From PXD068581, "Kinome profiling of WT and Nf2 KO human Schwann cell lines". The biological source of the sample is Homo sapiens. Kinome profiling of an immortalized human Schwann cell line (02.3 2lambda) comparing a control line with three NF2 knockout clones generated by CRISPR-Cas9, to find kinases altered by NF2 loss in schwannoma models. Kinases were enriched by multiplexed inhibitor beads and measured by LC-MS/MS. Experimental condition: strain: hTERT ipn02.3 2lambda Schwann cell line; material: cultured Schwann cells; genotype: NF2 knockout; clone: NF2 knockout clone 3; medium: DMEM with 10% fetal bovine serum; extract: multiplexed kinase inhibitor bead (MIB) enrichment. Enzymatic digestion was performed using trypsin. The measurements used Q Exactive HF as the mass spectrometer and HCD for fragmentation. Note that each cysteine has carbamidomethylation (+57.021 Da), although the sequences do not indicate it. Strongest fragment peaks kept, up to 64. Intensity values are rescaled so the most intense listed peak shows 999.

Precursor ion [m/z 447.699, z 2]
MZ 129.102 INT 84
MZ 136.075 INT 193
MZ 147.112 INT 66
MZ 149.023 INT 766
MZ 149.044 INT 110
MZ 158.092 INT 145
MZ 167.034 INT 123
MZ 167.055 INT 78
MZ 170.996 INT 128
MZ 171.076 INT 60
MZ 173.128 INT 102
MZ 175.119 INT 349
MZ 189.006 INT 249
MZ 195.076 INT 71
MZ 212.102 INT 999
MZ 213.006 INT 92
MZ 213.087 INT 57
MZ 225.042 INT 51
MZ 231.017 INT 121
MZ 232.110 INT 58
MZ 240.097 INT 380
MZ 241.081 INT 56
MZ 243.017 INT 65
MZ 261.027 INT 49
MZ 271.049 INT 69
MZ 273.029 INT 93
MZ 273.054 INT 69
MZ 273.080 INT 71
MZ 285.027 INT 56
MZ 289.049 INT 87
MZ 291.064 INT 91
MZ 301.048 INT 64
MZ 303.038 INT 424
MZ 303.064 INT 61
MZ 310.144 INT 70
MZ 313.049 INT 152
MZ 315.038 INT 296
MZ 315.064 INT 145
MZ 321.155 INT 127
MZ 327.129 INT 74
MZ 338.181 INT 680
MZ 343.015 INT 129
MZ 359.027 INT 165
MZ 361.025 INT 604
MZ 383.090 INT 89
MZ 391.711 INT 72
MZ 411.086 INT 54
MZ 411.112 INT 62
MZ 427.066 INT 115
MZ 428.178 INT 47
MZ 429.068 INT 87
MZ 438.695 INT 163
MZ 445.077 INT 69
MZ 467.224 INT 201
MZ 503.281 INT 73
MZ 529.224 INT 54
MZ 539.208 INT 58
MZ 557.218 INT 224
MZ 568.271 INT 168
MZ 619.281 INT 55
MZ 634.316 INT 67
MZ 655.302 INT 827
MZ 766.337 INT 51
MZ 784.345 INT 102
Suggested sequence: QE(-h2o)STEYR
Assignment confidence: toss-up
Other candidates: QES(-h2o)TEYR (long shot)
Fragment assignments, taking the likeliest candidate:
- 136.075: immonium Y
- 158.092: y1-NH3+
- 175.119: y1+
- 212.102: a2+
- 240.097: b2+
- 321.155: y2-NH3+
- 327.129: b3+
- 338.181: y2+
- 428.178: b4+
- 438.695: parent-H2O++
- 467.224: y3+
- 529.224: a5+
- 539.208: b5-H2O+
- 557.218: b5+
- 568.271: y4+
- 655.302: y5+
- 766.337: y6+